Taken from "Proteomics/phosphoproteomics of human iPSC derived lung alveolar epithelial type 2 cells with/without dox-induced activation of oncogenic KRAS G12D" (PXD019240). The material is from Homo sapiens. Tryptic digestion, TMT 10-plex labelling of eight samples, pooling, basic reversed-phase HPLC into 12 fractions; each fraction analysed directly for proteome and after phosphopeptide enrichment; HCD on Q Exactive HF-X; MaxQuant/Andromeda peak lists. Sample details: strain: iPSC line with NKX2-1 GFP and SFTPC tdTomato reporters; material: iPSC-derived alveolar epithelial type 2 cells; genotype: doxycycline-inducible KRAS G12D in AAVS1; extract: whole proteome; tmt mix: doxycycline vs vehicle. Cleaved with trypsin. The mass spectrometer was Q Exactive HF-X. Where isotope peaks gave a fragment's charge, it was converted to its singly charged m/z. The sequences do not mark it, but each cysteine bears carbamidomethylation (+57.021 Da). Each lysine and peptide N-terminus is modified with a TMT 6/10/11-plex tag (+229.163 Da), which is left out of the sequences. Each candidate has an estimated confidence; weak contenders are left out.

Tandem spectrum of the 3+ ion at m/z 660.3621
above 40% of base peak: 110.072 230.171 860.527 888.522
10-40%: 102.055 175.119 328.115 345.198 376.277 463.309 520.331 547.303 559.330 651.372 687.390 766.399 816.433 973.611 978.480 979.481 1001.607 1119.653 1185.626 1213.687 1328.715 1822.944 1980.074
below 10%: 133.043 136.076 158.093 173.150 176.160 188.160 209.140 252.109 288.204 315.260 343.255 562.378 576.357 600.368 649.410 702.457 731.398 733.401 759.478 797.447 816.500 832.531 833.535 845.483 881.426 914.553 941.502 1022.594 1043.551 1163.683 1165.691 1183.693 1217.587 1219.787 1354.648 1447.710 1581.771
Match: DKGEIPDDMGSK 99%
PTMs: only the fixed ones
Calculated monoisotopic mass: 1978.0650 Da
Precursor mass error: -0.3 ppm
Explained intensity: 50%
Protein: Disks large homolog 1 (DLG1, Q12959)
Residues: 666-677
Taxon: Homo sapiens
Residues the ladder does not order: none
Interpreted peaks:
376.277	y1
463.309	y2
520.331	y3
651.372	y4
766.399	y5
881.426	y6
978.480	y7
345.198	b1
702.457	b2
759.478	b3
888.522	b4
1001.607	b5
1213.687	b7
1328.715	b8
860.527	a4
973.611	a5
328.115	internal PDD
102.055	immonium E
230.171	cleaved tag